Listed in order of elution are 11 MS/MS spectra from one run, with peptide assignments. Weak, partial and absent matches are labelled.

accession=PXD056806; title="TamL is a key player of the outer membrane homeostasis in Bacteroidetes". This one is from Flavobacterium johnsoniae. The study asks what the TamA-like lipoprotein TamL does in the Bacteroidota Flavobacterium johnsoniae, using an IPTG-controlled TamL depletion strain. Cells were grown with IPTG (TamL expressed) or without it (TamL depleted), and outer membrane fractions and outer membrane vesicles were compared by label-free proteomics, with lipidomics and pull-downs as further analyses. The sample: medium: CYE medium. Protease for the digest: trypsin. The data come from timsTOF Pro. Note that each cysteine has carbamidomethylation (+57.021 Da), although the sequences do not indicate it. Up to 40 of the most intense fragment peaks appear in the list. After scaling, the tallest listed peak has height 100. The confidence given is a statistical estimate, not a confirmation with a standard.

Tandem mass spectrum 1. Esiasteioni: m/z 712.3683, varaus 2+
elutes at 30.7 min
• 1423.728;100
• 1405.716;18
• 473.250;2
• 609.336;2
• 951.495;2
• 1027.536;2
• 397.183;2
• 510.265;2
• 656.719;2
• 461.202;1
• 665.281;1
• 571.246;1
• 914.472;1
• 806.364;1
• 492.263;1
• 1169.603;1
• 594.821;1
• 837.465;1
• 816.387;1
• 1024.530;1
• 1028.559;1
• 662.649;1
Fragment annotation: 473.25 (y5) | 914.47 (y9) | 1027.54 (y10 +L) | 397.18 (b4) | 510.27 (b5 +L) | 609.34 (b6 +V) | 951.50 (b9 +NIN[+0.9840]) | 571.25 (y6-NH3) | 492.26 (b5-H2O) | 1423.73 (precursor)
Shortlist:
* HTSALVNIN[+0.9840]GSPGR | 0.85
Observed mass: 1422.722 Da

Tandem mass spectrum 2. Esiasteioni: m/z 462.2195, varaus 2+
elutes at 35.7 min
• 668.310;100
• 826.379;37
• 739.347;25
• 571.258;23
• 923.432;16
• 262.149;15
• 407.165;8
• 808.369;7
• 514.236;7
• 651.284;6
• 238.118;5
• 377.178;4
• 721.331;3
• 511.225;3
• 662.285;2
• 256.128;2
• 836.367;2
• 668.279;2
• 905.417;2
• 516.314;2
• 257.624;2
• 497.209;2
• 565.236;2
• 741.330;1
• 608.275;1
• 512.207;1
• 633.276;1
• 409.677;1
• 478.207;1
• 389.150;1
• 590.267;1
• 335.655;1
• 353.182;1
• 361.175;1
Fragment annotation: 262.15 (y2 +SR) | 377.18 (y3 +D) | 514.24 (y4 +H) | 257.62 (y4 2+) | 571.26 (y5 +G) | 668.31 (y6 +P) | 739.35 (y7 +A) | 826.38 (y8 +S) | 256.13 (b3 +PSA) | 353.18 (b4 +P) | 662.29 (b7 +GHD) | 497.21 (y4-NH3) | 651.28 (y6-NH3) | 721.33 (y7-H2O) | 361.18 (y7-H2O 2+) | 808.37 (y8-H2O) | 238.12 (b3-H2O) | 923.43 (precursor) | 407.17 (int(PGHD))
Shortlist:
* PSAPGHDSR | 0.99
Source protein: Cell envelope biogenesis protein OmpA (BKM63_04650, A0A1J7CPQ2); Protein positions: 102-110; Observed mass: 922.424 Da; Specificity: one end was not made by the enzyme

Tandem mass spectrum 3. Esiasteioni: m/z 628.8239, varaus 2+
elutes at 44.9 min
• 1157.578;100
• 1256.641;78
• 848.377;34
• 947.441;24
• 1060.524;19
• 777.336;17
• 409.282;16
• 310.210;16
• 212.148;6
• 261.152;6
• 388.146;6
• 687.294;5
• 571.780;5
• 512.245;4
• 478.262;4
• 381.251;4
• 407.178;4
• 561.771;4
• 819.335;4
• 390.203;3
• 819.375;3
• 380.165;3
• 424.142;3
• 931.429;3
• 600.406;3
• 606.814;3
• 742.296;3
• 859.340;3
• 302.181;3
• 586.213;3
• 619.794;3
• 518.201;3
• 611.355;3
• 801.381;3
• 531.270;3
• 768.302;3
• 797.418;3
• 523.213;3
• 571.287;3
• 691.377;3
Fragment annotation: 261.15 (y2 +NK) | 390.20 (y3 +E) | 777.34 (y7) | 848.38 (y8 +A) | 947.44 (y9 +V) | 1060.52 (y10 +L) | 1157.58 (y11 +P) | 310.21 (b3 +VPL) | 409.28 (b4 +V) | 380.17 (y7-H2O 2+) | 691.38 (b7-H2O) | 1256.64 (precursor) | 381.25 (int(PLVA)) | 388.15 (int(ANDS))
Shortlist:
* VPLVANDSAENK | 0.99
Source protein: Chemotaxis protein MotB (SAMN05444388_11065, A0A1M5SNU0); Protein positions: 236-247; Observed mass: 1255.633 Da; Specificity: one end was not made by the enzyme

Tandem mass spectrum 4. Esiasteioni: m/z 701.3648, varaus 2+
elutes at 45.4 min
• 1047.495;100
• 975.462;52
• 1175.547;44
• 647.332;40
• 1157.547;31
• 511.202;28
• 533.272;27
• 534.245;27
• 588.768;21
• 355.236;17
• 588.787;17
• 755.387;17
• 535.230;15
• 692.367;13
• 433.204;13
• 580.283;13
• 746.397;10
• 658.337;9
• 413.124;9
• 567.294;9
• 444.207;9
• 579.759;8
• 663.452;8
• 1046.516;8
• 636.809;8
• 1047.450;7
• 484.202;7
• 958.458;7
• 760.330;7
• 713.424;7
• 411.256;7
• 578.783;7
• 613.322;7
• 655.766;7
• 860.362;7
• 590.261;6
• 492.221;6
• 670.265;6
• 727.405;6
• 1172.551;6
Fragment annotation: 433.20 (y4) | 534.25 (y5 +T) | 647.33 (y6 +I) | 746.40 (y7 +V) | 1047.50 (y10 +ADD) | 1175.55 (y11 +Q) | 355.24 (b3 +LLQ) | 755.39 (b7) | 958.46 (y9-H2O) | 1157.55 (y11-H2O) | 579.76 (y11-NH3 2+) | 692.37 (precursor-H2O 2+) | 444.21 (int(ITNN[+0.9840]))
Shortlist:
* LLQADDVITNN[+0.9840]GK | 0.80
* LLQADDVITN[+0.9840]NGK | 0.15
Source protein: TonB-linked outer membrane protein, SusC/RagA family (SAMN05444388_102376, A0A1M5J463); Protein positions: 859-871; Observed mass: 1400.715 Da

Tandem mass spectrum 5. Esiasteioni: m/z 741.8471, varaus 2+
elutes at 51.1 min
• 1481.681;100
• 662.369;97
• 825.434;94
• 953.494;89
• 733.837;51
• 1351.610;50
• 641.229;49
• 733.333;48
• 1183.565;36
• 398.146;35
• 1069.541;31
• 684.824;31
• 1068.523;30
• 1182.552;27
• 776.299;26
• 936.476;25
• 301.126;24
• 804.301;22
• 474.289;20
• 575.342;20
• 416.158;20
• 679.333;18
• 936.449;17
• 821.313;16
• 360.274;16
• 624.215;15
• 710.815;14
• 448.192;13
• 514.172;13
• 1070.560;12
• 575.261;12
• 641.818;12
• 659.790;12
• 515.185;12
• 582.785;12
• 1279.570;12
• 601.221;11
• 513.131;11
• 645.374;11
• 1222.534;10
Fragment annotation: 474.29 (y4) | 575.34 (y5 +T) | 662.37 (y6 +S) | 825.43 (y7 +Y) | 953.49 (y8 +Q) | 1068.52 (y9 +D) | 1182.55 (y10 +N) | 684.82 (y11 2+ +W) | 301.13 (b3 +GGW) | 821.31 (b7) | 936.48 (y8-NH3) | 582.79 (y10-H2O 2+) | 1351.61 (y11-NH3) | 398.15 (b4-NH3) | 641.23 (b6-NH3) | 804.30 (b7-NH3) | 733.33 (precursor-NH3 2+) | 416.16 (int(WND)) | 733.84 (precursor-NH3 2+ iso1) | 1183.57 (y10 iso1)
Shortlist:
* GGWNDQYSTDLVK | 0.99
Source protein: Iron complex outermembrane recepter protein (SAMN05444388_10520, A0A1M5NI94); Protein positions: 662-674; Observed mass: 1481.680 Da; Specificity: one end was not made by the enzyme

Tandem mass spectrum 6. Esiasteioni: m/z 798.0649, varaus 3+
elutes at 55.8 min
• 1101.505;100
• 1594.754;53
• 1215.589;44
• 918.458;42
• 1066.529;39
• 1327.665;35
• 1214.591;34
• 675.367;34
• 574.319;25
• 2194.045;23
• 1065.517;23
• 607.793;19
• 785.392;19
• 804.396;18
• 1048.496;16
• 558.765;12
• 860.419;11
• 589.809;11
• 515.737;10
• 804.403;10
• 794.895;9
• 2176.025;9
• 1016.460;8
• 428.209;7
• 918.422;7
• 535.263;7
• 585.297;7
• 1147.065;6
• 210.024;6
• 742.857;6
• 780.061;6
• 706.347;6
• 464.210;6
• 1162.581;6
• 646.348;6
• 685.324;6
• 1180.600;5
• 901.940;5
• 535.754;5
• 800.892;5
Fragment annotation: 574.32 (y6) | 675.37 (y7 +T) | 804.40 (y8 +E) | 918.46 (y9 +N) | 1065.52 (y10 +F) | 589.81 (y11 2+ +I) | 646.35 (y12 2+ +I) | 2194.05 (y21) | 1147.07 (y22 2+ +V) | 515.74 (b10 2+) | 1101.51 (b11 +A) | 1214.59 (b12 +I) | 607.79 (b12 2+) | 1327.67 (b13 +I) | 794.90 (b15 2+ +FN) | 1048.50 (y10-NH3) | 2176.03 (y21-H2O) | 1215.59 (b12 iso1)
Shortlist:
* VVGEGKEDTDAIIFNETGTSVT[-18.0106]K | 0.15
* VVGEGKEDTDAIIFNETGT[-18.0106]SVTK | 0.15
* VVGEGKEDTDAIIFNETGTS[-18.0106]VTK | 0.10
Observed mass: 2391.173 Da

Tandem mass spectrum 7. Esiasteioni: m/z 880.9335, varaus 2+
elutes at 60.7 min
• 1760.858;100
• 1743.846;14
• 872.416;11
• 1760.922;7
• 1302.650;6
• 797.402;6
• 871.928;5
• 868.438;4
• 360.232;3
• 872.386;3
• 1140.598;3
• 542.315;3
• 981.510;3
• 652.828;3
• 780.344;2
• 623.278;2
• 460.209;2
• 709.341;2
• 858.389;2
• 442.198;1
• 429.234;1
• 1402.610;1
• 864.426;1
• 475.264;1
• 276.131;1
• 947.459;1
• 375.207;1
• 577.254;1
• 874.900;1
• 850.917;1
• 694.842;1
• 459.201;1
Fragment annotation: 360.23 (y3 +GKR) | 475.26 (y4 +D) | 797.40 (y7 +HNA) | 868.44 (y8 +A) | 981.51 (y9 +I) | 1302.65 (y12 +YGT) | 709.34 (y13 2+ +D) | 459.20 (b4) | 780.34 (b7 +YGT) | 871.93 (precursor-H2O 2+) | 872.42 (precursor-NH3 2+) | 1760.86 (precursor)
Shortlist:
* ETIDYGTIAHNADGKR | 0.90
Observed mass: 1759.852 Da; Specificity: one end was not made by the enzyme

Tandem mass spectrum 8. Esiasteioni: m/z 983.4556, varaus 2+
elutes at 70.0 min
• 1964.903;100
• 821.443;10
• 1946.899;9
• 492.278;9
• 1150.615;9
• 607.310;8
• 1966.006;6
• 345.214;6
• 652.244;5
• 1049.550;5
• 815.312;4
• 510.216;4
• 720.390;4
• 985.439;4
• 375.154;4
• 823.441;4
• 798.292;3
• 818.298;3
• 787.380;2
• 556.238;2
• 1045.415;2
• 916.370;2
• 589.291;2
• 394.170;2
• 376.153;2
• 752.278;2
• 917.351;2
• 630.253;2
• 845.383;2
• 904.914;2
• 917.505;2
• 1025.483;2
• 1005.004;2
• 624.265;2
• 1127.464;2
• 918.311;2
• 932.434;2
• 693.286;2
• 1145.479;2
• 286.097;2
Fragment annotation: 345.21 (y3 +PTK) | 492.28 (y4 +F) | 607.31 (y5 +D) | 720.39 (y6 +I) | 821.44 (y7 +T) | 1049.55 (y9 +EV) | 1150.62 (y10 +T) | 932.43 (y16 2+) | 375.15 (b4) | 815.31 (b7 +YNY) | 916.37 (b8 +T) | 1045.42 (b9 +E) | 589.29 (y5-H2O) | 787.38 (y13-NH3 2+) | 798.29 (b7-NH3) | 1127.46 (b10-NH3) | 1964.90 (precursor)
Shortlist:
* TGTDYNYTEVTIDFPTK picked at isotope +1 | 0.90
Source protein: Copper-binding protein MbnP-like domain-containing protein (SAMN05444388_102587, A0A1M5JL08); Protein positions: 184-200; Observed mass: 1964.897 Da (M+1 peak)

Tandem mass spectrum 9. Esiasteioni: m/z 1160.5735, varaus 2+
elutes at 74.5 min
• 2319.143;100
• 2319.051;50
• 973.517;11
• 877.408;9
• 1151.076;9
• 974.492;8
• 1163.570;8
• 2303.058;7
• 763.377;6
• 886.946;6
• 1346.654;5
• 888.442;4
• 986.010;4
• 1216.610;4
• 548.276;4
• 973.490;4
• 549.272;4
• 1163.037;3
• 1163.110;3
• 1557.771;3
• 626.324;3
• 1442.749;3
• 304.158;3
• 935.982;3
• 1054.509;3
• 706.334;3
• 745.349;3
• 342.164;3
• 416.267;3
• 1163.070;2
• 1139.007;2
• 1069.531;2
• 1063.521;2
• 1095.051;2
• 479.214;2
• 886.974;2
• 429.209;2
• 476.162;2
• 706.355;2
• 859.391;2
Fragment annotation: 706.36 (y6) | 973.52 (y9 +PIG) | 1442.75 (y13) | 935.98 (y18 2+) | 548.28 (b5) | 706.33 (b7 +GT) | 763.38 (b8 +G) | 877.41 (b9 +N) | 1346.65 (b13) | 745.35 (b8-H2O) | 859.39 (b9-H2O) | 1069.53 (b11-H2O) | 1151.08 (precursor-H2O 2+) | 2319.14 (precursor)
Shortlist:
* GYEVVGTGNPIQMPIGPDVYGR picked at isotope +1 | 0.90
Source protein: ATP synthase subunit beta (atpD, A5FLS1); Protein positions: 71-92; Observed mass: 2319.132 Da (M+1 peak)

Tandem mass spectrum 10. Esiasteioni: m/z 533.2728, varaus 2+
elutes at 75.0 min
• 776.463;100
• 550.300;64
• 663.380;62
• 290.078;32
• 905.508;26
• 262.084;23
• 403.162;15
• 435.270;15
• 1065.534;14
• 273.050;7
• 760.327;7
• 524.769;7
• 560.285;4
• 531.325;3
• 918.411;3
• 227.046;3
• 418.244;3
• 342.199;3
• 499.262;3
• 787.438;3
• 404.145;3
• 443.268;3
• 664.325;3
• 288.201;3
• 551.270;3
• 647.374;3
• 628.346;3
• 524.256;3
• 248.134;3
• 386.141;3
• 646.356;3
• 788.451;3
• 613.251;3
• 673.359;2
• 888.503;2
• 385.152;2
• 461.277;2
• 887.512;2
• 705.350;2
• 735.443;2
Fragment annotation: 288.20 (y2 +LR) | 435.27 (y3 +F) | 550.30 (y4 +D) | 663.38 (y5 +I) | 776.46 (y6 +L) | 905.51 (y7 +E) | 290.08 (b2 +CE) | 403.16 (b3 +L) | 418.24 (y3-NH3) | 646.36 (y5-NH3) | 385.15 (b3-H2O) | 760.33 (b6-H2O) | 262.08 (a2) | 1065.53 (precursor) | 342.20 (int(LID))
Shortlist:
* CELIDFLR | 0.99
Observed mass: 1064.531 Da; Specificity: one end was not made by the enzyme

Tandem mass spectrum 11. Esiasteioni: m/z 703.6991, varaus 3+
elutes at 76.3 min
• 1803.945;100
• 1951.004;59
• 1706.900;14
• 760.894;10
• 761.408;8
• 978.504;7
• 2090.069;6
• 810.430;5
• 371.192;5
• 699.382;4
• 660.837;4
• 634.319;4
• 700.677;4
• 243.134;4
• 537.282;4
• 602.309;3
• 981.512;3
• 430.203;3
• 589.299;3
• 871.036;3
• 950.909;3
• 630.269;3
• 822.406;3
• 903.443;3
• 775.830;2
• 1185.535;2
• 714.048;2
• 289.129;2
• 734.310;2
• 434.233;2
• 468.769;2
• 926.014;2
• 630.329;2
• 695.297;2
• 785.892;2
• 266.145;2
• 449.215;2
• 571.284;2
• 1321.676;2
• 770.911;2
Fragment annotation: 537.28 (y4) | 978.50 (y8) | 660.84 (y11 2+ +GWV) | 760.89 (y13 2+ +SL) | 810.43 (y14 2+ +V) | 1706.90 (y15 +S) | 1803.95 (y16 +P) | 1951.00 (y17 +F) | 589.30 (b6) | 571.28 (b6-H2O) | 371.19 (int(PSVS))
Shortlist:
* GTFPSVSLGWVPSKEGFWK | 0.90
Source protein: TonB-linked outer membrane protein, SusC/RagA family (SAMN05444388_101374, A0A1M5GE35); Protein positions: 625-643; Observed mass: 2108.075 Da; Specificity: one end was not made by the enzyme